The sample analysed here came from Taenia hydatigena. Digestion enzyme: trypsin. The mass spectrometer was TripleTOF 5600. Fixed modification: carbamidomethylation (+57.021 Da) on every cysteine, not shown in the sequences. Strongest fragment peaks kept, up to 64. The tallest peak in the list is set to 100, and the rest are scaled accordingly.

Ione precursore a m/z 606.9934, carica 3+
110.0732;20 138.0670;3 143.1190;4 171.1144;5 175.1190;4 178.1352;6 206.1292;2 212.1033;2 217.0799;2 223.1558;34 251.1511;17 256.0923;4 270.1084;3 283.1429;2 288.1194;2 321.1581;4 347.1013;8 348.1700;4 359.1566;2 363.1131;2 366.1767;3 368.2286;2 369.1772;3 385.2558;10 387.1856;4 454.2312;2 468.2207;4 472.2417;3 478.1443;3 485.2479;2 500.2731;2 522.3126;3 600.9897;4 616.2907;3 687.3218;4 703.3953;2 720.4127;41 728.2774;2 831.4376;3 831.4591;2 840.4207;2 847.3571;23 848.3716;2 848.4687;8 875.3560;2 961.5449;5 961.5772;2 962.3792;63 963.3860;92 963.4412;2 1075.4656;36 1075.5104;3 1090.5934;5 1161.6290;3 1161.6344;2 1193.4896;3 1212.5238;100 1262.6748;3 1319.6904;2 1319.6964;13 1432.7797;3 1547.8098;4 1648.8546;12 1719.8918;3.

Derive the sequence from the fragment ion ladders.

Precursor record: m/z 606.9934 | charge 3+ | neutral mass 1817.958 Da.

y ladder as read from the C-terminus, with water plus a proton (19.018) as the base:
y1 175.1190: +156.1012 = R
y3 385.2558: +210.1368 = a gap that may be L/I + P (this step gives no order)
y4 522.3126: +137.0568 = H
y6 720.4127: +198.1001 = a gap that may be P + T (this step gives no order)
y7 848.4687: +128.0560 = Q
y8 961.5449: +113.0762 = L/I
y9 1090.5934: +129.0485 = E
y10 1161.6344: +71.0410 = A
y11 1262.6748: +101.0404 = T
y12 1319.6964: +57.0216 = G
y13 1432.7797: +113.0833 = L/I
y14 1547.8098: +115.0301 = D
y15 1648.8546: +101.0448 = T
y16 1719.8918: +71.0372 = A
Step from the last y ion to MH+: 99.07 = V

b ladder (N-terminus first), start = proton (1.007):
b2 171.1144: +170.1071 = a gap that may be A + V, or G + L/I (this step gives no order)
b4 387.1856: +216.0712 = a gap that may be D + T, or E + S (this step gives no order)
b5 500.2731: +113.0875 = L/I

What the steps support is VATDLGTAELQ{198.1001}H{210.1368}R; they leave the rest open. Mass does not tell L from I, so L stands for either.

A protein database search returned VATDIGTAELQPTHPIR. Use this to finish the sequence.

Gap 198.1001 -> PT (198.100)
Gap 210.1368 -> PI (210.137)
Whole peptide: calculated 1817.964 Da, measured 1817.958.

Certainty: confident, 99%
Peak identities: 175.1190 -> y1; 385.2558 -> y3; 522.3126 -> y4; 720.4127 -> y6; 848.4687 -> y7; 961.5449 -> y8; 1090.5934 -> y9; 1161.6344 -> y10; 1262.6748 -> y11; 1319.6964 -> y12; 1432.7797 -> y13; 1547.8098 -> y14; 1648.8546 -> y15; 1719.8918 -> y16; 171.1144 -> b2; 387.1856 -> b4; 500.2731 -> b5; 368.2286 -> y3-NH3; 703.3953 -> y6-NH3; 831.4376 -> y7-NH3; 369.1772 -> b4-H2O; 143.1190 -> a2; 600.9897 -> prec-H2O+++; 270.1084 -> int. ATD-H2O; 288.1194 -> int. ATD; 359.1566 -> int. GTAE; 110.0732 -> H immonium
Further peaks fit a co-eluting peptide: HIDCAMFYR, 2+, precursor 606.77. Ions: 251.1511 -> b2; 366.1767 -> b3; 485.2479 -> y3; 616.2907 -> y4; 687.3218 -> y5; 728.2774 -> b6; 847.3571 -> y6; 962.3792 -> y7; 1075.4656 -> y8